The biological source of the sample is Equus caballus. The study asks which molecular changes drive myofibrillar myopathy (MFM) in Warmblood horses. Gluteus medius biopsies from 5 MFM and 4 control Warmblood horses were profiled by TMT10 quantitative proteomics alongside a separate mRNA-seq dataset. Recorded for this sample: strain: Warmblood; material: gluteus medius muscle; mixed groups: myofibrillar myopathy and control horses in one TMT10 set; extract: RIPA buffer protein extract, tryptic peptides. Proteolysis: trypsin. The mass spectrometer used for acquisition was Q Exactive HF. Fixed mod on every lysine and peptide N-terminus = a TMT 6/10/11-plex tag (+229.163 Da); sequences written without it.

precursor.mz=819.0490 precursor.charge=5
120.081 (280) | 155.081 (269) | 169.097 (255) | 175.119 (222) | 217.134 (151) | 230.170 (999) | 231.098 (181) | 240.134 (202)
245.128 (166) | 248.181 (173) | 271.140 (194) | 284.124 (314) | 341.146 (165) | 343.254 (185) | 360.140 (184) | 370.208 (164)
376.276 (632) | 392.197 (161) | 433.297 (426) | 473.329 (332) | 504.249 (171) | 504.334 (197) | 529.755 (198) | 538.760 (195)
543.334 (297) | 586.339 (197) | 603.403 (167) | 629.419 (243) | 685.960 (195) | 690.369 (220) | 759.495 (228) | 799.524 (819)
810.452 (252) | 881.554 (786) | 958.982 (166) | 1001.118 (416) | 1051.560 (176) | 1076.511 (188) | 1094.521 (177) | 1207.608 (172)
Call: DVVM[+15.9949]TDTSITEEIAGPGEPAAPFFITKPVVQK (very likely, 90%)
Calculated monoisotopic mass: 4090.2157 Da
Precursor error: -1.7 ppm
Bond coverage: 13 of 31
Source protein: Titin (TTN, A0A5F5PKC5)
Precursor neutral mass: 4090.209 Da
Fragment matches: 376.276 (y1); 504.334 (y2); 603.403 (y3); 799.524 (y5); 629.419 (y7^2); 685.960 (y8^2); 759.495 (y9^2); 881.554 (y11^2); 1001.118 (y14^2); 543.334 (b3); 690.369 (b4); 1094.521 (b8); 1207.608 (b9); 1076.511 (b8-18); 155.081 (GP internal); 169.097 (PA internal); 217.134 (PF-28 internal); 231.098 (TE internal); 240.134 (PAA internal); 245.128 (PF internal); 284.124 (PGE internal); 341.146 (GPGE internal); 360.140 (TEE internal); 392.197 (PFF internal); 120.081 (F immonium); 230.170 (whole tag)